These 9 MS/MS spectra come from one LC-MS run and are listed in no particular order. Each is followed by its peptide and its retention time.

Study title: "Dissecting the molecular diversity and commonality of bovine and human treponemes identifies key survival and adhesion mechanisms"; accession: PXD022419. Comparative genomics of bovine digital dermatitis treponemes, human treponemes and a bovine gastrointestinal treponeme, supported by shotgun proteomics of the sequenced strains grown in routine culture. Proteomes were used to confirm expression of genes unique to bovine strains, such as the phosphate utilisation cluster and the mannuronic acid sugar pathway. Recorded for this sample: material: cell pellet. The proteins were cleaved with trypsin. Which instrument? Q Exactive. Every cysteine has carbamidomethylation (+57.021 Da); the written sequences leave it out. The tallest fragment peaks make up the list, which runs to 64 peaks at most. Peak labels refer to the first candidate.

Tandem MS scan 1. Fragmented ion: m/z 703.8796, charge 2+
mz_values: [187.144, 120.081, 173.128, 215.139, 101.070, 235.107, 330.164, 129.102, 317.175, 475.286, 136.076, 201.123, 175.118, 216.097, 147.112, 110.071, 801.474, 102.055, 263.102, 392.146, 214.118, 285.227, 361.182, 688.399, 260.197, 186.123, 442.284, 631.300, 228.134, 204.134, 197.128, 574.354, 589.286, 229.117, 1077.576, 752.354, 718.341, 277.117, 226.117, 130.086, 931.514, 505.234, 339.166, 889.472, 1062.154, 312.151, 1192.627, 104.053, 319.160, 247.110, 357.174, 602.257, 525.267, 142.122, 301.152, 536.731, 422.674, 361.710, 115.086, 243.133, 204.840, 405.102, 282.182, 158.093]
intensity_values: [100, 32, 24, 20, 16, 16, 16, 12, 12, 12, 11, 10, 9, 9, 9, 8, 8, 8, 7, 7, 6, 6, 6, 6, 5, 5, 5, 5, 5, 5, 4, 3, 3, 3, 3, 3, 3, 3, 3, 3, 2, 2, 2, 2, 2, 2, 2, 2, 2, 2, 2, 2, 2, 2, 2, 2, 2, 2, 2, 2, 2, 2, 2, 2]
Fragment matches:
101.070 imm Q
102.055 imm E
120.081 imm F
129.102 y1-H2O
130.086 y1-NH3
147.112 y1
186.123 internal NV-CO
187.144 a2
197.128 b2-H2O
201.123 internal LD-CO
214.118 internal NV
215.139 b2
216.097 internal SQ
228.134 internal IN
229.117 internal LD
235.107 internal DF-CO
243.133 internal EI
260.197 y2
263.102 internal DF
277.117 internal FE
301.152 internal NVS
312.151 b3-H2O
330.164 b3
339.166 internal EIN-H2O
357.174 internal EIN
392.146 internal DFE
475.286 y4
574.354 y5
688.399 y6
801.474 y7
1077.576 y9
1192.627 y10
Peptide: TLDFEINVSQLK
Assignment confidence: 99%
RT: 64.9 min

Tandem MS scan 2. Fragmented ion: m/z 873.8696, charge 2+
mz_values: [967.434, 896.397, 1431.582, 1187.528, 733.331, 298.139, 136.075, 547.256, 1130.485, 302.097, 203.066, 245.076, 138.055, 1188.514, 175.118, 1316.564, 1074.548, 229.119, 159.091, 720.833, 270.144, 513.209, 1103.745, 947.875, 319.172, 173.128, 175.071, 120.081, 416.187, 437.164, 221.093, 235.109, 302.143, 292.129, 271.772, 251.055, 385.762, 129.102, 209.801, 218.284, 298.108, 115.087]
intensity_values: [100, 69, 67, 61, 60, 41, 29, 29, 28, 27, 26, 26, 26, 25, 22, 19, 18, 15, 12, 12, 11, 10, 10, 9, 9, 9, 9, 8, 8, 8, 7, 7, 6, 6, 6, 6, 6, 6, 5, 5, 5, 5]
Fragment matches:
136.075 imm Y
159.091 imm W
175.071 a2
175.118 y1
203.066 b2
221.093 internal GY
229.119 internal ID
245.076 internal DE
292.129 internal GYA
298.139 b3-H2O
302.097 internal DEG
302.143 y3-NH3
319.172 y3
416.187 y4-NH3
547.256 y5
733.331 y6
896.397 y7
967.434 y8
1130.485 y9
1187.528 y10
1316.564 y11
1431.582 y12
Peptide: DSIDEGYAYWNNSGR
Assignment confidence: 99%
RT: 56.2 min

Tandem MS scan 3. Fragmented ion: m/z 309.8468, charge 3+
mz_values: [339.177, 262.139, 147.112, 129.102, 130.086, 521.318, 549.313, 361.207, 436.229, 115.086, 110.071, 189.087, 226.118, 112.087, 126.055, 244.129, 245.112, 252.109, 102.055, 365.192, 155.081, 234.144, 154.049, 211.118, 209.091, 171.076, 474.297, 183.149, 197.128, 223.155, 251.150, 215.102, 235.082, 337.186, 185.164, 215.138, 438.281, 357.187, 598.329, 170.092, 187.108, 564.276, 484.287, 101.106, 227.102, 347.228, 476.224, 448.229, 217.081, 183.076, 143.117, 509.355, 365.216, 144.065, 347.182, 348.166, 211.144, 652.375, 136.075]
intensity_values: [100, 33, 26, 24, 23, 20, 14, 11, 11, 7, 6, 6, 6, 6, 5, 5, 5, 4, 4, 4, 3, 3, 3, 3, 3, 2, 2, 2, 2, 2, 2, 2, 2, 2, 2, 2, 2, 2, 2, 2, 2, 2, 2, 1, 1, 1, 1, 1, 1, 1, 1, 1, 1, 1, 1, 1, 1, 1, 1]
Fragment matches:
101.106 imm K
102.055 a1
112.087 imm R-NH3
129.102 y1-H2O
130.086 y1-NH3
147.112 y1
170.092 b3-H2O++
183.076 b2-H2O
183.149 internal PL-CO
187.108 internal VD-CO
211.144 internal PL
215.102 internal VD
244.129 y2-H2O
245.112 y2-NH3
262.139 y2
339.177 b3-H2O
357.187 b3
361.207 y3
436.229 b4-H2O
438.281 internal ARPL
549.313 b5-H2O
Peptide: EARPLVDK
Assignment confidence: 99%
RT: 20.7 min

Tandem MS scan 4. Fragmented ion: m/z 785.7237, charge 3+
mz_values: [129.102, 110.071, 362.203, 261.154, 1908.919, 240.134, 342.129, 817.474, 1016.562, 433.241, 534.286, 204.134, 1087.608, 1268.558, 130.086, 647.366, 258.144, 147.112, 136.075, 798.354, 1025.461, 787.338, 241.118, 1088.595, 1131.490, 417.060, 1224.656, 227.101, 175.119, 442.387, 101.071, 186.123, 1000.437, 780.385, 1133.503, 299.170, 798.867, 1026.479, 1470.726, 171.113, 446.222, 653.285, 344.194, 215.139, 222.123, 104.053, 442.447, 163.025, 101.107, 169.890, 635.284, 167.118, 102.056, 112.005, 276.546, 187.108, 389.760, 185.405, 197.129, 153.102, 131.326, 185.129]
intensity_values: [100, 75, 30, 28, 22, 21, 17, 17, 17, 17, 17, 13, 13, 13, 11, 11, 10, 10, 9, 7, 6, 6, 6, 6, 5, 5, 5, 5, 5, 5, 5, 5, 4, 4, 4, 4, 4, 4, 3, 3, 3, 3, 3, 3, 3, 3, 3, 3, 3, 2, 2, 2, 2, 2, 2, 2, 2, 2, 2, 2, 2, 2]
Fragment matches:
101.071 imm Q
101.107 a1
102.056 imm E
104.053 imm M
110.071 imm H
129.102 y1-H2O
130.086 y1-NH3
147.112 y1
171.113 internal GI
186.123 y2-H2O
187.108 y2-NH3
197.129 internal LT-H2O
204.134 y2
215.139 internal LT
227.101 internal PE
240.134 b2-H2O
241.118 b2-NH3
258.144 b2
261.154 y3
299.170 internal QGI
342.129 internal PED
344.194 y4-H2O
362.203 y4
433.241 y5
446.222 b4
534.286 y6
647.366 y7
787.338 b7
798.354 b16++
817.474 y9
1016.562 y11
1087.608 y12
1131.490 b11
1224.656 y13
1268.558 b12
Peptide: KETSPEDVGGMHAAQGILTATGGK
Assignment confidence: 99%
RT: 45.0 min

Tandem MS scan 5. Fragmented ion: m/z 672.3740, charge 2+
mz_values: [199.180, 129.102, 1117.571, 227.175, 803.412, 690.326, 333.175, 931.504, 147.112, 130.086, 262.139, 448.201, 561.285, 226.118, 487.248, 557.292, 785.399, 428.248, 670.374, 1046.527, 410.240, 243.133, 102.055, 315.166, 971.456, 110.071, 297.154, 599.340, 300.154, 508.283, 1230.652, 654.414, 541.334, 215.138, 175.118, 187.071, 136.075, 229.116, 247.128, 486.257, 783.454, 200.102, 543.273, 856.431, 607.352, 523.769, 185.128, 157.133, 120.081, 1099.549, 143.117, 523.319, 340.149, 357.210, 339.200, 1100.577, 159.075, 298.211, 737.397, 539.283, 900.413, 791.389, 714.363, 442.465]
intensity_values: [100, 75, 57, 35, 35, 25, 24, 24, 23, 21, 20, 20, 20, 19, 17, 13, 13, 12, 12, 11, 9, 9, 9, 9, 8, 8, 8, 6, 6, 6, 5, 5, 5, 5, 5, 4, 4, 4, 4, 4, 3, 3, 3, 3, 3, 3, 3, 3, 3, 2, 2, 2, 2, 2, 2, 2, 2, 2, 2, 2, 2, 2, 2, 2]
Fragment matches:
102.055 imm E
129.102 y1-H2O
130.086 y1-NH3
147.112 y1
157.133 internal IA-CO
159.075 internal AD-CO
185.128 internal IA
187.071 internal AD
199.180 a2
215.138 internal LE-CO
227.175 b2
229.116 internal ID
243.133 internal LE
262.139 y2
298.211 b3
300.154 internal IAD
315.166 y3-H2O
333.175 y3
357.210 internal DKL
428.248 internal IADK
448.201 y4
486.257 internal DKLE
523.319 b5-H2O
523.769 y9++
541.334 b5
543.273 y5-H2O
561.285 y5
654.414 b6
690.326 y6
783.454 b7
785.399 y7-H2O
803.412 y7
931.504 y8
1046.527 y9
1099.549 y10-H2O
1117.571 y10
1230.652 y11
Peptide: LIADKLEIDADK
Assignment confidence: 98%
RT: 44.0 min

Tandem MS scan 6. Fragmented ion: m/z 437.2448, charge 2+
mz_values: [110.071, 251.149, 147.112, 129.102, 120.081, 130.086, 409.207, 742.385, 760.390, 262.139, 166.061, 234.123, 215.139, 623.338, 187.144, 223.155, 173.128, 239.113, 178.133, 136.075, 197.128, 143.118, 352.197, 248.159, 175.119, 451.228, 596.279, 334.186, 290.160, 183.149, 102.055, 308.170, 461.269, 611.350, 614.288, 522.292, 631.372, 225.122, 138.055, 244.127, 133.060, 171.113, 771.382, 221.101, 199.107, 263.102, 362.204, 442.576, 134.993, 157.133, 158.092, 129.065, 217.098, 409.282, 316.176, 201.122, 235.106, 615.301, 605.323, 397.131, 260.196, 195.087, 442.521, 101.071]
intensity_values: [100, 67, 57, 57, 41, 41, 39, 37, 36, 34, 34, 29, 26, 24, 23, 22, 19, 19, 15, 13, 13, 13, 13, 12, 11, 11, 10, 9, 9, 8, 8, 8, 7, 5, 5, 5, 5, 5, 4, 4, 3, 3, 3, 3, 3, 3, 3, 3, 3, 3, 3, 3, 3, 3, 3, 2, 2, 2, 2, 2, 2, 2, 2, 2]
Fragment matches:
110.071 imm H
120.081 imm F
129.102 y1-H2O
130.086 y1-NH3
147.112 y1
187.144 internal TI-CO
197.128 internal TI-H2O
215.139 internal TI
221.101 internal HT-H2O
223.155 a2
235.106 internal FD-CO
239.113 internal HT
244.127 y2-H2O
251.149 b2
262.139 y2
263.102 internal FD
334.186 b3-H2O
352.197 b3
362.204 internal TIF
409.207 y3
522.292 y4
605.323 y5-H2O
623.338 y5
742.385 y6-H2O
760.390 y6
Peptide: LHTIFDK
Assignment confidence: 99%
RT: 37.5 min

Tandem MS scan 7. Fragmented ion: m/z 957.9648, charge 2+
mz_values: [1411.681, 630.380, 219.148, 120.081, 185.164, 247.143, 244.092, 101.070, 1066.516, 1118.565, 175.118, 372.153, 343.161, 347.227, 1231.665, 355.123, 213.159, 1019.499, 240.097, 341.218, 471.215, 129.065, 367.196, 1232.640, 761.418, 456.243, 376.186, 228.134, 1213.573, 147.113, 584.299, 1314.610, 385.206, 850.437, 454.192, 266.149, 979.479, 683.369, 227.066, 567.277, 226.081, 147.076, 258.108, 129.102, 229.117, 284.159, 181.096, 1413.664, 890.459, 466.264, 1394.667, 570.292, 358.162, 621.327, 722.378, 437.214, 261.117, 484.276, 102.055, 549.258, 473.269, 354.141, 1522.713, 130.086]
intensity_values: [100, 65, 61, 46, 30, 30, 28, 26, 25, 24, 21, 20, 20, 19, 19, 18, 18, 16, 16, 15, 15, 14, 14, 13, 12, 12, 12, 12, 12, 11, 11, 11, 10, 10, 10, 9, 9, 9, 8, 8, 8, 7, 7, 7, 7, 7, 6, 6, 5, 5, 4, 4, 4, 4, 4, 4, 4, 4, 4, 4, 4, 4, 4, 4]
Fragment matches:
101.070 imm Q
102.055 imm E
120.081 imm F
175.118 y1
219.148 a2
247.143 b2
376.186 b3
437.214 y3
621.327 y5
722.378 y6
850.437 y7
979.479 y8
1066.516 y9
1213.573 y10
1314.610 y11
1394.667 y12-NH3
1411.681 y12
1522.713 y13-NH3
Peptide: FVEQPTFSEQTALFDR
Assignment confidence: 99%
Looks chimeric with: LVQDQVLVEEMPSVTVK, charge 2, m/z 957.51; its peaks: y1 147.113, b2 213.159, b3 341.218, y3 347.227, b4 456.243, b5 584.299, y6 630.380, b6 683.369, y7 761.418, y8 890.459, y9 1019.499, y10 1118.565
RT: 61.8 min

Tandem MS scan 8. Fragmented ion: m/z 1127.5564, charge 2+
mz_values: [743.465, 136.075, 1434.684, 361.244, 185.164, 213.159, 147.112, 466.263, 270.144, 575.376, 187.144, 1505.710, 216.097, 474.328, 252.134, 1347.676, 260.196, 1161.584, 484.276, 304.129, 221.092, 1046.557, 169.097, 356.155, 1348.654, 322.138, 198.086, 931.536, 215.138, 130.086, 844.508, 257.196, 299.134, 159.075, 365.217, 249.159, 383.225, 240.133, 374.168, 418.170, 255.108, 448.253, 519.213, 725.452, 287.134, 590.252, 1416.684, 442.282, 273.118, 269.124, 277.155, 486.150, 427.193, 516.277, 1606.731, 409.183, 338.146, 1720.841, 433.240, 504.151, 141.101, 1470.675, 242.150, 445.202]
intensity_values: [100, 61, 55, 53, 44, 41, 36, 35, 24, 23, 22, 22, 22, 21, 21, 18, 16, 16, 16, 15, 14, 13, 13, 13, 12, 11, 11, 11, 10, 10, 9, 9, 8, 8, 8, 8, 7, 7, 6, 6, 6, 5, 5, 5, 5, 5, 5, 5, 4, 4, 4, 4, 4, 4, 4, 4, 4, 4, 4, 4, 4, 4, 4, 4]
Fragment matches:
130.086 y1-NH3
136.075 imm Y
141.101 internal PA-CO
147.112 y1
159.075 internal GT
169.097 internal PA
185.164 a2
187.144 internal TI-CO
198.086 internal TN-H2O
213.159 b2
215.138 internal TI
216.097 internal TN
221.092 internal YG
249.159 internal LY-CO
252.134 internal TPA-H2O
255.108 internal GTN-H2O
260.196 y2
269.124 internal NTA-H2O
270.144 internal TPA
273.118 internal GTN
277.155 internal LY
287.134 internal NTA
304.129 internal YGT-H2O
322.138 internal YGT
361.244 y3
374.168 internal GTNT
383.225 internal PATI
433.240 b4
474.328 y4
484.276 internal PATIT
516.277 b5-H2O
575.376 y5
725.452 y7-H2O
743.465 y7
844.508 y8
931.536 y9
1046.557 y10
1161.584 y11
1347.676 y13
1416.684 y14-H2O
1434.684 y14
1505.710 y15
1720.841 y17
Peptide: VLYGTNTASGEDDSTPATITIK
Assignment confidence: 99%
RT: 51.5 min

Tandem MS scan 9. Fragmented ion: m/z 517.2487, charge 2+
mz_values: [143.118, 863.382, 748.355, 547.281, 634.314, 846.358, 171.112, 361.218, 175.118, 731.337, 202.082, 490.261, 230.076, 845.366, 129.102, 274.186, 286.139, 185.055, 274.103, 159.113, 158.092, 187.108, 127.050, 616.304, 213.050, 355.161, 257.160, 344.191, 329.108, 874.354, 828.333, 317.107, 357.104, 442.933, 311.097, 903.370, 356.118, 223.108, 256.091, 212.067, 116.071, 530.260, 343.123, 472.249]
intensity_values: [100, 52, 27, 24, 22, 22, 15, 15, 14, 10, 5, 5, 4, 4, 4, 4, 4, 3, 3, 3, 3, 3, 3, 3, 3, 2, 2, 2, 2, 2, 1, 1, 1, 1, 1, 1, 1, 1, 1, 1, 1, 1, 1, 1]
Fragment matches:
143.118 a2
158.092 y1-NH3
159.113 internal SV-CO
171.112 b2
175.118 y1
187.108 internal SV
202.082 internal NS
230.076 internal DN
256.091 internal SGE-H2O
257.160 y2-NH3
274.103 internal SGE
274.186 y2
286.139 b3
317.107 internal DNS
344.191 y3-NH3
361.218 y3
472.249 y4-H2O
490.261 y4
530.260 y5-NH3
547.281 y5
616.304 y6-H2O
634.314 y6
748.355 y7
845.366 y8-H2O
846.358 y8-NH3
863.382 y8
Peptide: GIDNSGESVR
Assignment confidence: 99%
RT: 24.0 min